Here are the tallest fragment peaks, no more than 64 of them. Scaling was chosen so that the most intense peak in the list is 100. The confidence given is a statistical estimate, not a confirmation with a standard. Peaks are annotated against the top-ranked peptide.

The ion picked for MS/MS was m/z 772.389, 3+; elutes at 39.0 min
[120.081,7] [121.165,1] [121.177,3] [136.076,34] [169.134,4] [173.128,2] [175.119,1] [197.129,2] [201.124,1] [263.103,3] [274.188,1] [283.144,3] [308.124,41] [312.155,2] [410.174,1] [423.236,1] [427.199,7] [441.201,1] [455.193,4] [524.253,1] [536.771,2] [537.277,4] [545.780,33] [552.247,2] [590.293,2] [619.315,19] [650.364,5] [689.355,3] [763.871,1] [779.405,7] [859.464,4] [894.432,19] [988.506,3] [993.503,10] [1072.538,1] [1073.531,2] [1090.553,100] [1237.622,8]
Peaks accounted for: y1+ +R = 175.119, y2+ +V = 274.188, y5+ +NSD = 590.293, y6+ +V = 689.355, y8+ +GI = 859.464, y9+ +E = 988.506, b2+ +TV = 201.124, a2+ = 173.128, immonium Y = 136.076
Suggested sequence: TVTSYAEYPTTIEGIVNSDVR (very likely, 90%)
Elemental formula: C101H159N25O37
Calculated monoisotopic mass: 2314.1329 Da
Intensity explained: 15%
Cleavages seen: 7 of 20
Protein match: Efflux transporter, RND family, MFP subunit (Celly_2349, F0RGW4)
Species: Cellulophaga lytica
Observed mass: 2314.145 Da
Another precursor seems to contribute: SGYFPVDELNTFR, 2+, precursor 772.87. Ions: b3+ = 308.124, y3+ = 423.236, b4+ = 455.193, y4+ = 537.277, b5+ = 552.247, y5+ = 650.364, y6+ = 779.405, y7+ = 894.432, y8+ = 993.503, y9+ = 1090.553, y10+ = 1237.622

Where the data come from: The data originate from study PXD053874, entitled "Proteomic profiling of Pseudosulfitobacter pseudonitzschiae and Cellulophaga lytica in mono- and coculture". Organisms in this study: Cellulophaga lytica and Pseudosulfitobacter pseudonitzschiae. Conditions of this sample: material: cells from agar colonies; medium: RMAR agar (1.2% agar). Enzyme: trypsin. Precursors were fragmented using HCD; instrument: Orbitrap Exploris 480.